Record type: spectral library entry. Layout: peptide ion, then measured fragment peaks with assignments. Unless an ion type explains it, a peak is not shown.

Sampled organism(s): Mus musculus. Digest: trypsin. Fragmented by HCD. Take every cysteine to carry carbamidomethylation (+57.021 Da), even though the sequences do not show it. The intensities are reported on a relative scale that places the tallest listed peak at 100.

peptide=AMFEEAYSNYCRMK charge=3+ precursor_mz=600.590
102.055 13 immonium E
104.053 13 immonium M
120.081 100 immonium F
129.102 28 y1-H2O
130.086 10 y1-NH3
136.076 66 immonium Y
147.113 16 y1
173.092 6 internal EA-CO
175.090 48 a2
201.087 5 internal EA
203.085 15 b2
207.113 7 internal AY-CO
231.098 5 internal EE-CO
235.108 12 internal AY
241.082 6 internal EE-H2O
249.123 31 internal FE-CO
259.093 7 internal EE
277.118 28 internal FE
312.119 4 internal EEA-H2O
330.129 5 internal EEA
406.161 11 internal FEE
434.254 4 y3
477.198 4 internal FEEA
479.716 4 y7²⁺
561.247 4 y8²⁺
594.285 11 y4
661.289 6 y10²⁺
757.347 10 y5
854.363 4 y6-NH3
871.390 11 y6
941.398 9 y7-NH3
958.423 30 y7
1121.484 11 y8
1192.528 7 y9
1321.559 4 y10
Assignment confidence: very strong

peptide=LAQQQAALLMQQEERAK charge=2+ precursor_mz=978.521
101.072 100 immonium Q
129.103 14 y1-H2O
147.113 9 y1
157.134 14 a2
185.129 36 b2
313.187 55 b3
328.161 14 internal AQQ
374.252 37 y3
385.183 13 internal QQQ
503.295 17 y4
623.320 12 b6-NH3
632.334 12 y5
640.353 11 b6
877.456 12 y15-H2O²⁺
888.452 44 y7
1019.491 52 y8
1132.574 54 y9
1245.658 52 y10
1316.686 18 y11
1387.726 56 y12
1515.781 12 y13
1516.793 14 y13+i
Assignment confidence: very strong